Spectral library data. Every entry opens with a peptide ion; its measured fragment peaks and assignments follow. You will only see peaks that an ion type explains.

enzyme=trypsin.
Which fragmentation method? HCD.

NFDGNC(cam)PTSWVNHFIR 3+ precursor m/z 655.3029
(159.092,0.41) imm. W
(175.119,1.00) y(1)
(234.124,0.97) a(2)
(288.203,0.32) y(2)
(435.272,0.29) y(3)
(447.131,0.33) internal-DGNC(cam)
(628.834,0.39) y(10)++
(686.377,0.47) y(5)
(785.440,0.49) y(6)
(971.524,0.34) y(7)
(1058.553,0.39) y(8)
(1256.656,0.71) y(10)
Certainty: confident